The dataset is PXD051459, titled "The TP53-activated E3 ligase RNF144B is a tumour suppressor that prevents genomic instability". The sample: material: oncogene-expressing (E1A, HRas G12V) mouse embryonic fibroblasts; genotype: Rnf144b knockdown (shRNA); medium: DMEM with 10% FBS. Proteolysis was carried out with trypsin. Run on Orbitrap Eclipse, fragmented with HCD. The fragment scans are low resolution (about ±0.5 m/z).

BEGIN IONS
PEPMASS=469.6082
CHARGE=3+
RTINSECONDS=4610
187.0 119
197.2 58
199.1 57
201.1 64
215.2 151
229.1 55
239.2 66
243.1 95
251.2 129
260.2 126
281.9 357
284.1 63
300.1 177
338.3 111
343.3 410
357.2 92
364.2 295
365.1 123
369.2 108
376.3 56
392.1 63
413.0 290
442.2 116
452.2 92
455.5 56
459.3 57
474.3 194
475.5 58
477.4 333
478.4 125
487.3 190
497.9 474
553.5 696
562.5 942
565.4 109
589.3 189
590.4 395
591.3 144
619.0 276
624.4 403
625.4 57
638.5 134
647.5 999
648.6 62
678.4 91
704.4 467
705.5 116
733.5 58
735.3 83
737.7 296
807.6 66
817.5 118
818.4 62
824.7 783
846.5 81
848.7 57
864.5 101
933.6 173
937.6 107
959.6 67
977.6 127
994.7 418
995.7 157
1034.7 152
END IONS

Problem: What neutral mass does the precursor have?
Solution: Multiplying (m/z − 1.00728) by 3 gives a neutral mass of 1405.803 Da.

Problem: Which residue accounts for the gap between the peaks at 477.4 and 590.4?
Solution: The residue matching the gap of 113.0 is leucine or isoleucine (L/I), residue mass 113.1.

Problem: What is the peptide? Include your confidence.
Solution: {"LLHLLLDDMPVK": "very strong, 99%"}

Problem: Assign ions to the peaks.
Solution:
199.1 → a2
229.1 → y2-NH3
239.2 → b4++
343.3 → y3
364.2 → b3
459.3 → b4-H2O
474.3 → y4
475.5 → y4 iso1
477.4 → b4
478.4 → b4 iso1
562.5 → a5
589.3 → y5
590.4 → b5
591.3 → b5 iso1
638.5 → y11-H2O++
647.5 → y11++
704.4 → y6
705.5 → y6 iso1
817.5 → y7
933.6 → b8

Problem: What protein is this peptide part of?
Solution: MKIAA0225 protein (Nup205, Q6ZQG1), residues 1198 to 1209.

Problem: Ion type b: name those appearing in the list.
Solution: b3, b4, b5 and b8.